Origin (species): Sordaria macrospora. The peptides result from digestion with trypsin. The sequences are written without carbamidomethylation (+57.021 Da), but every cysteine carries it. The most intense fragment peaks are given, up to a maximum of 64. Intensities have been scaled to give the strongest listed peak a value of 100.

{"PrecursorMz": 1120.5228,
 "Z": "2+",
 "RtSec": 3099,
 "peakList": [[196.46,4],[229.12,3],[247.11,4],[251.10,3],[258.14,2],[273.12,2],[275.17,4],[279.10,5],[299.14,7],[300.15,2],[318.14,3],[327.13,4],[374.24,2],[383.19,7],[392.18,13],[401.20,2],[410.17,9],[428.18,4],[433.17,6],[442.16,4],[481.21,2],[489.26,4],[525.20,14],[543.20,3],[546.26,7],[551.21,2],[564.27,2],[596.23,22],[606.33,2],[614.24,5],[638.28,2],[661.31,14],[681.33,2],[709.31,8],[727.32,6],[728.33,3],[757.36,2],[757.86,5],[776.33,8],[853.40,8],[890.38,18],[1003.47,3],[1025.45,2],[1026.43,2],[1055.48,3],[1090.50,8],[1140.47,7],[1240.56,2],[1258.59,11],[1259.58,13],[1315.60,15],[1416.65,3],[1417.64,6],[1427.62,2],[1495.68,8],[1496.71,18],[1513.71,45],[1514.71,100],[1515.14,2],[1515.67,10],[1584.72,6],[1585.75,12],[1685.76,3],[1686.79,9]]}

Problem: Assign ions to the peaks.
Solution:
275.17  y2 +QK
374.24  y3 +V
489.26  y4 +D
661.31  y6 +GD
776.33  y7 +D
890.38  y8 +N
1003.47  y9 +I
1090.50  y10 +S
1258.59  y12 +PA
1315.60  y13 +G
1416.65  y14 +T
1513.71  y15 +P
757.36  y15^2
229.12  b2 +ID
392.18  b3 +Y
727.32  b6 +YTA
258.14  y2-NH3
1240.56  y12-H2O
1495.68  y15-H2O
638.28  b5-H2O
709.31  b6-H2O
251.10  internal-DY-CO
279.10  internal-DY
299.14  internal-YY-CO
327.13  internal-YY
410.17  internal-YYT-H2O
428.18  internal-YYT
442.16  internal-DYY
543.20  internal-DYYT

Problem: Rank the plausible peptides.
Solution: IDYYTAPTGPASINDGDDVQK
Confidence: 0.99

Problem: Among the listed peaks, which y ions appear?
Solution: y2, y3, y4, y6, y7, y8, y9, y10, y12, y13, y14 and y15.

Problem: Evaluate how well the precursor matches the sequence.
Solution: Theory gives m/z 1120.5213; the error is then +1.3 ppm.

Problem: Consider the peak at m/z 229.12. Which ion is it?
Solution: The ion b2 accounts for m/z 229.12: the first 2 residues (ID), charge 1+.